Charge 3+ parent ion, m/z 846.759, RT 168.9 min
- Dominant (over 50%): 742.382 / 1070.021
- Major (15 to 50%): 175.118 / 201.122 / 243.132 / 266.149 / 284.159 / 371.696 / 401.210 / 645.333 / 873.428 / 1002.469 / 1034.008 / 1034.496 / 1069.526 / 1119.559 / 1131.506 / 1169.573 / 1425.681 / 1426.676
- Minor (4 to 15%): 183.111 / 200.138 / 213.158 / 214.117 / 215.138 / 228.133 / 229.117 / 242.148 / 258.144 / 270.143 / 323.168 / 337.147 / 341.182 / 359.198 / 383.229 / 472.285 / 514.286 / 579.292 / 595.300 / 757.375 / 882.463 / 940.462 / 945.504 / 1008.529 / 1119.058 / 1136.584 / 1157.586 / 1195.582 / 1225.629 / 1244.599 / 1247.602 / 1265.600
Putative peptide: LSTVASTDILATVLEEMPPFPER and a sodium ion in place of a proton (+21.982 Da), position not fixed by the fragments
Assignment confidence: 90%
Organism: Mus musculus
Fragment ions: [(175.118, "y1"), (183.111, "b2-H2O"), (201.122, "b2"), (213.158, "internal-VL"), (215.138, "internal-LE-CO"), (243.132, "internal-LE"), (258.144, "internal-VAS"), (284.159, "b3-H2O"), (323.168, "y5++"), (371.696, "y6++"), (383.229, "b4-H2O"), (401.210, "y3"), (472.285, "b5"), (645.333, "y5"), (742.382, "y6"), (873.428, "y7"), (1002.469, "y8"), (1034.008, "y18++"), (1069.526, "y19++"), (1070.021, "y19++ 13C"), (1119.058, "y20++"), (1119.559, "y20++ 13C"), (1131.506, "y9"), (1169.573, "y21++"), (1244.599, "y10"), (1426.676, "y12-H2O")]

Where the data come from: The sample analysed here came from Mus musculus. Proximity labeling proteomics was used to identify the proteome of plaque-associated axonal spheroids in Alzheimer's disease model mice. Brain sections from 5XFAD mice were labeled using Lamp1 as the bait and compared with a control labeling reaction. Recorded for this sample: treatment: proximity labeling with Lamp1 bait. The digest was prepared with trypsin. Data were collected with HCD fragmentation on Q Exactive.